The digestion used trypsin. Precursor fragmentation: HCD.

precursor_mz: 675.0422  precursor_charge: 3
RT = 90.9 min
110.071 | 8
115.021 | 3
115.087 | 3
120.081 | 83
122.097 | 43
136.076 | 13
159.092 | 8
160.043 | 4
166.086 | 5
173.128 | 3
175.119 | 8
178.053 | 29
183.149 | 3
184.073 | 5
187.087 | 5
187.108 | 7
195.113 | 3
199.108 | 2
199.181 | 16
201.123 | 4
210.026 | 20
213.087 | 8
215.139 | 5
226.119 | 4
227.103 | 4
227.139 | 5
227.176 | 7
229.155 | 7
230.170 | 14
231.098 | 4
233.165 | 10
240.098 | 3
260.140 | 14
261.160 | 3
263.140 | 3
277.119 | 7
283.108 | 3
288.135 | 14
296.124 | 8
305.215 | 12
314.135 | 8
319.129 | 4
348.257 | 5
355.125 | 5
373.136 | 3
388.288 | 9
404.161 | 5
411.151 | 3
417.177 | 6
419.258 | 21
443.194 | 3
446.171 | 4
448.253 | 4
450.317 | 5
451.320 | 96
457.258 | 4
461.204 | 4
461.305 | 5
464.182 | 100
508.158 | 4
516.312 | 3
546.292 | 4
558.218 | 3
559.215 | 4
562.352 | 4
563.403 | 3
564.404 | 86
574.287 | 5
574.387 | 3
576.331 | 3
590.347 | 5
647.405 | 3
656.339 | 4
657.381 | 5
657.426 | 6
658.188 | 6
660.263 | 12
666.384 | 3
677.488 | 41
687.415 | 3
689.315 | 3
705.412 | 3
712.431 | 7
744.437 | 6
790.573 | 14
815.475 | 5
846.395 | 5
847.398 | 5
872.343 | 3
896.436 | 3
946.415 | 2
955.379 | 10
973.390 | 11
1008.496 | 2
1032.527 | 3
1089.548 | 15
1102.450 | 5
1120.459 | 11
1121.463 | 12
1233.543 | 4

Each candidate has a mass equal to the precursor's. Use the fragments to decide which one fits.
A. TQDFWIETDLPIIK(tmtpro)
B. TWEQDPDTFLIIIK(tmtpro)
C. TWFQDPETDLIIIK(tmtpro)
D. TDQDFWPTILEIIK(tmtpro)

Best fit: B
Ion matches (b and y): 3 for A, 11 for B, 7 for C and 3 for D.

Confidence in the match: 99%
Fragment assignments: imm(F) at 120.08 | imm(W) at 159.09 | int. LI-CO at 199.18 | int. DP at 213.09 | int. LI at 227.18 | int. FL-CO at 233.17 | a2 at 260.14 | int. FL at 261.16 | b2 at 288.14 | int. PDT-H2O at 296.12 | intact tag at 305.22 | int. PDT at 314.14 | int. EQD-H2O at 355.13 | int. EQD at 373.14 | b3 at 417.18 | y1 at 451.32 | int. PDTF at 461.20 | int. WEQD at 559.22 | y2 at 564.40 | int. PDTFL at 574.29 | b5 at 660.26 | y3 at 677.49 | y4 at 790.57 | b7 at 872.34 | b8-H2O at 955.38 | b8 at 973.39 | b9-H2O at 1102.45 | b9 at 1120.46 | b9 13C at 1121.46 | b10 at 1233.54